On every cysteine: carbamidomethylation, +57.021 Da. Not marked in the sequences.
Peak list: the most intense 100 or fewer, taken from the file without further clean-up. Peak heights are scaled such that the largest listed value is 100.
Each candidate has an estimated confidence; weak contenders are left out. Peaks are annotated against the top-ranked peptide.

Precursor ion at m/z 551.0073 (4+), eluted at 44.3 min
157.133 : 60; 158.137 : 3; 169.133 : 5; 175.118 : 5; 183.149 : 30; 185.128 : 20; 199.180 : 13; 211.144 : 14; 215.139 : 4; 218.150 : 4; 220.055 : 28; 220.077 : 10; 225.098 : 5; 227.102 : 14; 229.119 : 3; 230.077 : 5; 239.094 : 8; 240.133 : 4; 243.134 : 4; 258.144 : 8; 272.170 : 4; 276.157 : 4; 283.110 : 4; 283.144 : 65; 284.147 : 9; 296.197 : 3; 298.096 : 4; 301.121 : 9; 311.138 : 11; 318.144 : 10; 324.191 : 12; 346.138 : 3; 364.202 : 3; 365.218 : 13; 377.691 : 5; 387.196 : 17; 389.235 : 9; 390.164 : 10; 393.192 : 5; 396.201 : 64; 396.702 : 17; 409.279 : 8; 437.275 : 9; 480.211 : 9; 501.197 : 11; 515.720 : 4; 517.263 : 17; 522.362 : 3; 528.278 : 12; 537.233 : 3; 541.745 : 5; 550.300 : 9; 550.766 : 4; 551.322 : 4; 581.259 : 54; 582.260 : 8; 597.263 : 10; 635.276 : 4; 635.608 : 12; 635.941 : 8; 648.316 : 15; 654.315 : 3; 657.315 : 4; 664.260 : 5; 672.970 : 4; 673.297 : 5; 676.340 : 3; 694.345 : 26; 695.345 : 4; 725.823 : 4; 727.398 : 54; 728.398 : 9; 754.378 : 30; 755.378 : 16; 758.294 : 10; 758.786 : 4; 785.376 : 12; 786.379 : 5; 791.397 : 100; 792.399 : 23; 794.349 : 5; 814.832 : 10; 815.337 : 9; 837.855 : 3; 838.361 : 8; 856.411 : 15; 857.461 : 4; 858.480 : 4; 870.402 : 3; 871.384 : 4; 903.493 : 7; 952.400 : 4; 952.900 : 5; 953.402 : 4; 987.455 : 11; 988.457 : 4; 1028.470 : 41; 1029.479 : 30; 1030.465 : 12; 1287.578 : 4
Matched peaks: 276.16 y2; 389.24 y3; 648.32 y6; 785.38 y7; 393.19 y7^2; 856.41 y8; 987.46 y9; 1287.58 y11; 725.82 y12^2; 794.35 y13^2; 837.86 y14^2; 597.26 y15^3; 952.40 y16^2; 635.28 y16^3; 672.97 y17^3; 185.13 b2; 258.14 y2-H2O; 157.13 a2; 158.14 a2 M+1; 786.38 y7 M+1; 952.90 y16^2 M+1; 953.40 y16^2 M+2; 988.46 y9 M+1
Match: ALLNN(deam)SHYYHMAHSGDLEK
Confidence: 60%
Close rivals: ALLN(deam)NSHYYHMAHSGDLEK (confidence 30%)
Protein match: Dihydrolipoyl dehydrogenase (Dld, Q9VVL7) | Species: Drosophila melanogaster | Precursor neutral mass: 2200.000 Da

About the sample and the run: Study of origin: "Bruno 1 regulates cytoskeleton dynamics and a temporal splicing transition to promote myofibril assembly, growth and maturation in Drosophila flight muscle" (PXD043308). The sample was taken from Drosophila melanogaster. Recorded for this sample: material: flight muscle. The peptides come from proteins digested with trypsin. The peptide ions were fragmented by HCD; the mass spectrometer was Q Exactive HF.